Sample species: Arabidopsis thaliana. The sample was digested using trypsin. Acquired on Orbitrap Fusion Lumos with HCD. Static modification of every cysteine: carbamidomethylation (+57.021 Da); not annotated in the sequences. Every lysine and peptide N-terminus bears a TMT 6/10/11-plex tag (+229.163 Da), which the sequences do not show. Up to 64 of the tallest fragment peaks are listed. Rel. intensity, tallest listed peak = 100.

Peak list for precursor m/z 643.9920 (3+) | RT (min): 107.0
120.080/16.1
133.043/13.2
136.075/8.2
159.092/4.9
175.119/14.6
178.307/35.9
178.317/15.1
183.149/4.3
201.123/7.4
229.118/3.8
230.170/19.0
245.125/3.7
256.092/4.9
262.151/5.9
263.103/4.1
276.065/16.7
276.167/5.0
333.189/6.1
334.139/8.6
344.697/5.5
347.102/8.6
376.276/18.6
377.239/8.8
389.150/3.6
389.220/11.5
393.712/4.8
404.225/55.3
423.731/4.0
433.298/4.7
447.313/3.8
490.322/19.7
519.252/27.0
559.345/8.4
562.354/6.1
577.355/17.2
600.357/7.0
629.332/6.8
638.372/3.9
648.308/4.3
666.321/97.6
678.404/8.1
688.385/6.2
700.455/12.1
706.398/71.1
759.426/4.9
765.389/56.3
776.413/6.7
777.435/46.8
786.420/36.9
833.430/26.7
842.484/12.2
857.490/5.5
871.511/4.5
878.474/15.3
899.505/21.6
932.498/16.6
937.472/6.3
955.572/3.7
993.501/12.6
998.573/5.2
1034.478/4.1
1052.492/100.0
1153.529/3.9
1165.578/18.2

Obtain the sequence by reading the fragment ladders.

With a charge of 3+, the precursor at m/z 643.9920 amounts to 1928.954 Da as a neutral molecule.

y series read C-terminus first; origin at water plus a proton (19.018):
y1 175.119: +156.101 = R
y2 262.151: +87.032 = S
y3 333.189: +71.038 = A
y4 404.225: +71.036 = A
y5 519.252: +115.027 = D
y6 666.321: +147.069 = F
y7 765.389: +99.068 = V
y8 878.474: +113.085 = L/I
y9 993.501: +115.027 = D
y10 1153.529: +160.028 = C(+57.02)
Delta (MH+ - last y): 776.43 = an unresolved gap

The b series goes from the N-terminus, and its starting value is a proton (1.007):
b1 377.239: +376.232 = F with the terminal +229.16
b2 490.322: +113.083 = L/I
b3 577.355: +87.033 = S
b4 706.398: +129.043 = E
b5 777.435: +71.037 = A
b6 937.472: +160.037 = C(+57.02)
b7 1052.492: +115.020 = D
b8 1165.578: +113.086 = L/I

The matching sequence is FLSEACDLVFDAASR, which has a calculated mass of 1928.951 Da. Note that the steps do not separate L from I.

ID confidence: very strong, 99%
Fragment ions: 1052.492 b7, 666.321 y6, 706.398 b4, 765.389 y7, 404.225 y4, 777.435 b5, 519.252 y5, 490.322 b2, 230.170 intact tag, 1165.578 b8, 577.355 b3, 276.065 internal CD, 120.080 Imm-F, 878.474 y8, 175.119 y1, 133.043 Imm-C(cam), 993.501 y9, 377.239 b1, 347.102 internal ACD, 334.139 internal FDA, 559.345 b3-H2O, 678.404 a4, 201.123 internal LS, 937.472 b6, 688.385 b4-H2O, 333.189 y3, 262.151 y2, 759.426 b5-H2O, 648.308 y6-H2O, 1034.478 b7-H2O, 263.103 internal FD, 1153.529 y10, 229.118 internal DL, 245.125 y2-NH3, 389.150 internal CDL